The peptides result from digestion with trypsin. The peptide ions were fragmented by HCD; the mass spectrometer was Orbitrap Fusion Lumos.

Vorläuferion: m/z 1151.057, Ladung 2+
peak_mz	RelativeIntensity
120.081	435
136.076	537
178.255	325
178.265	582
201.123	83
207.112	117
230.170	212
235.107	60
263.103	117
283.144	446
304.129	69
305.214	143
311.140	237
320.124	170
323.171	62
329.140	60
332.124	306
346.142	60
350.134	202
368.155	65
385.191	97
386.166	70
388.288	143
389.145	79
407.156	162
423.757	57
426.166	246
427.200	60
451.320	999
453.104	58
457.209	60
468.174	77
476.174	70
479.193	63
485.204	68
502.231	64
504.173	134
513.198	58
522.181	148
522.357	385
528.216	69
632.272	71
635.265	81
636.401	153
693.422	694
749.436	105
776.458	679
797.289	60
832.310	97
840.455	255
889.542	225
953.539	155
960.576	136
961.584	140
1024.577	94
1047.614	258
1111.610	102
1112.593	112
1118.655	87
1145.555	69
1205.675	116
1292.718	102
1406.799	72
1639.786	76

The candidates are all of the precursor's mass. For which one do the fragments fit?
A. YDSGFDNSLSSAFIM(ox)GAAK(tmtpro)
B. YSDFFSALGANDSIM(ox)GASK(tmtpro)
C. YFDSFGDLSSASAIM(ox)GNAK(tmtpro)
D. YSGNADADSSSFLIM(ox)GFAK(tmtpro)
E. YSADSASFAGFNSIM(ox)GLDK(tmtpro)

Answer: C

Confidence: secure, 99%
Peak annotations: 451.320 (y(1)), 522.357 (y(2)), 636.401 (y(3)), 693.422 (y(4)), 840.455 (y(5)), 953.539 (y(6)), 1024.577 (y(7)), 1111.610 (y(8)), 311.140 (b(2)), 426.166 (b(3)), 513.198 (b(4)), 832.310 (b(7)), 776.458 (y(5)-CH4SO), 889.542 (y(6)-CH4SO), 960.576 (y(7)-CH4SO), 1047.614 (y(8)-CH4SO), 1118.655 (y(9)-CH4SO), 1205.675 (y(10)-CH4SO), 1292.718 (y(11)-CH4SO), 283.144 (a(2)), 485.204 (a(4)), 201.123 (internal LS), 207.112 (internal SF-CO), 235.107 (internal SF), 263.103 (internal FD), 320.124 (internal FGD), 332.124 (internal FDS-H2O), 350.134 (internal FDS), 407.156 (internal DSFG), 120.081 (imm(F)), 136.076 (imm(Y)), 305.214 (intact tag), 961.584 (y(7)-CH4SO isotope)